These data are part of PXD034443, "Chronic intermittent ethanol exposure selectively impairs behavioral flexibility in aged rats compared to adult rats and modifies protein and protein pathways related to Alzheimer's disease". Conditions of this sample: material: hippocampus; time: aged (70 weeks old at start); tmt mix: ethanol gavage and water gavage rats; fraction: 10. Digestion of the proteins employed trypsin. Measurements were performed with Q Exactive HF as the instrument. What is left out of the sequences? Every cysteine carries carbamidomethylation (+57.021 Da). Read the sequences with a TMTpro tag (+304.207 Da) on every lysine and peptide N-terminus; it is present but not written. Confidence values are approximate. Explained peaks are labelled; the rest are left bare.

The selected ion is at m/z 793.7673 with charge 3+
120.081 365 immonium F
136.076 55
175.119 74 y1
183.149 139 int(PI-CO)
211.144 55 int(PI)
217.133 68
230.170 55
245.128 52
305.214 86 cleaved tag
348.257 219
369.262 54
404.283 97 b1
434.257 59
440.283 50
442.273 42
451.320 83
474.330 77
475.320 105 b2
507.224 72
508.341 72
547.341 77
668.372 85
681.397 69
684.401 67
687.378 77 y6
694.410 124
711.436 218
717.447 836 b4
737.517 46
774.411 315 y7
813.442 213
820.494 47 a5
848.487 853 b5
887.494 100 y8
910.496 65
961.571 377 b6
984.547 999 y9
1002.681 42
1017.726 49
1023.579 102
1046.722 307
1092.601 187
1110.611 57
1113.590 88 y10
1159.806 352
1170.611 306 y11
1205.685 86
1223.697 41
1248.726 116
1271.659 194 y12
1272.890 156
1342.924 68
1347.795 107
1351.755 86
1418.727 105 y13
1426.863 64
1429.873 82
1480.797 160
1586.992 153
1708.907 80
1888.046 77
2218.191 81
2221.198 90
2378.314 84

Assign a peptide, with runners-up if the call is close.
VALEMLFTGEPISAQEALR
Probability correct: 0.99

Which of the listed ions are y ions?
y1, y6, y7, y8, y9, y10, y11, y12 and y13.

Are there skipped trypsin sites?
The peptide contains none.

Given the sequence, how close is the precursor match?
-1.7 ppm, based on a calculated m/z of 793.7686.

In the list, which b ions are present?
b1, b2, b4, b5 and b6.